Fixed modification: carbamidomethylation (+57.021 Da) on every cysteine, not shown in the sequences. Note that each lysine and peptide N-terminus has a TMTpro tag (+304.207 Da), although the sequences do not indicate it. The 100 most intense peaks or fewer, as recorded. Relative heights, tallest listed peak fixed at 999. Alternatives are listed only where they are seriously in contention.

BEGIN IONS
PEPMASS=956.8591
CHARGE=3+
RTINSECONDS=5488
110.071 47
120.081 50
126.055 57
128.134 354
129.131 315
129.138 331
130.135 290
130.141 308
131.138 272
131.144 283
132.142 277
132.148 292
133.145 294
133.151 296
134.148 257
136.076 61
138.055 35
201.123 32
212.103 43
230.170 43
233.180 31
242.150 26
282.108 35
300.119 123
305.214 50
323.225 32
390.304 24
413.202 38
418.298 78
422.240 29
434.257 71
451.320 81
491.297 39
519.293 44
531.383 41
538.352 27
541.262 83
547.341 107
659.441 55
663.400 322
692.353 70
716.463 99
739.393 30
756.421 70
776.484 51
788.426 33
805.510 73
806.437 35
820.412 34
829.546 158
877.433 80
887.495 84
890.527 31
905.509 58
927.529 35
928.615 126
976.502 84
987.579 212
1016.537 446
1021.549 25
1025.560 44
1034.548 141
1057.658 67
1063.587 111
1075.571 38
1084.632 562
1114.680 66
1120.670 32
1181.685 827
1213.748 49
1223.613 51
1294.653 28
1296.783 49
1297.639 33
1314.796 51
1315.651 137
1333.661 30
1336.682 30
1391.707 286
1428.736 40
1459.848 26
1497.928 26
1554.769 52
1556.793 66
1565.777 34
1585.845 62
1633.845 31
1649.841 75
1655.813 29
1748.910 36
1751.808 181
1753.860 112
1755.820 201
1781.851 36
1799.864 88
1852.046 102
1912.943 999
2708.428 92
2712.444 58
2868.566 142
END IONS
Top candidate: ILQGLVEGVTYPACHGIW[Dioxidation]SK 90%
PTMs: dioxidation on W18
Monoisotopic mass: 2867.5501 Da
Matched intensity: 45%
Bond coverage: 17 of 19
Neutral mass: 2867.555 Da
Residues the ladder does not order: H15-I17
Explained peaks:
ion	m/z
imm. H	110.07
reporter ion	128.13
reporter ion	129.13
reporter ion	129.14
reporter ion	130.14
reporter ion	130.14
reporter ion	131.14
reporter ion	131.14
reporter ion	132.14
reporter ion	132.15
reporter ion	133.15
reporter ion	133.15
reporter ion	134.15
imm. Y	136.08
whole tag	305.21
a1	390.30
b1	418.30
y1	451.32
b2	531.38
y2	538.35
b3	659.44
b4	716.46
y3-17	739.39
y3	756.42
b5	829.55
b6	928.62
b7	1057.66
y6	1063.59
b8	1114.68
b9	1213.75
y7	1223.61
y8	1294.65
b10-18	1296.78
b10	1314.80
y9	1391.71
b11-18	1459.85
y10	1554.77
y11	1655.81
prec	2868.57

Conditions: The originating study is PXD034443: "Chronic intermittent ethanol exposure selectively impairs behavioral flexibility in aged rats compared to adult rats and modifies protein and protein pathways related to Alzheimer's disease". The sample is from Rattus norvegicus. Sample conditions: material: hippocampus; time: aged (70 weeks old at start); tmt mix: ethanol gavage and water gavage rats; fraction: 23. Proteolysis was carried out with trypsin. Spectrometer: Q Exactive HF.